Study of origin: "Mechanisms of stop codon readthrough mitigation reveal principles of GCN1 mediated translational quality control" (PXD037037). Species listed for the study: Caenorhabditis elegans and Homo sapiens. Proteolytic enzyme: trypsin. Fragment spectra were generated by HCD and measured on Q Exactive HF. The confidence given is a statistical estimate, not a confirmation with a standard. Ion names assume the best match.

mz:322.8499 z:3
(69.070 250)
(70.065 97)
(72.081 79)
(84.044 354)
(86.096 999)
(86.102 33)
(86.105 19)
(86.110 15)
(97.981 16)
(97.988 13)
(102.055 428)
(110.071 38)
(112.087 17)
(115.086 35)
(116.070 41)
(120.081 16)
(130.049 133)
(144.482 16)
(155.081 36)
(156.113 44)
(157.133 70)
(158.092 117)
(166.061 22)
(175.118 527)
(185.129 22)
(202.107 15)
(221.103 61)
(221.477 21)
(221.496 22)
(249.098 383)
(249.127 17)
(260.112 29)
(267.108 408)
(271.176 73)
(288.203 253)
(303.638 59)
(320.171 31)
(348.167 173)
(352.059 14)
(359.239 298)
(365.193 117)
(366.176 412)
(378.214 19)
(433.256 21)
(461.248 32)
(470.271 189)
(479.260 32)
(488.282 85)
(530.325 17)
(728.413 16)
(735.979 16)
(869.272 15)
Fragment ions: 175.118 = y1; 288.203 = y2; 359.239 = y3; 488.282 = y4; 267.108 = b2; 366.176 = b3; 479.260 = b4; 158.092 = y1-NH3; 271.176 = y2-NH3; 470.271 = y4-H2O; 249.098 = b2-H2O; 348.167 = b3-H2O; 461.248 = b4-H2O; 102.055 = a1; 157.133 = internal-AL-CO; 185.129 = internal-AL; 72.081 = imm V; 84.044 = imm E-H2O; 86.096 = imm L/I; 110.071 = imm H; 112.087 = imm R-NH3
Potential peptides:
1. EHVIEALR (secure, 99%)
Modified residues: none; Monoisotopic mass: 965.5294 Da; Explained intensity: 80%; Bond coverage: 6 of 7; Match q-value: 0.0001; Observed mass: 965.528 Da; Stretches of unproven order: E1-H2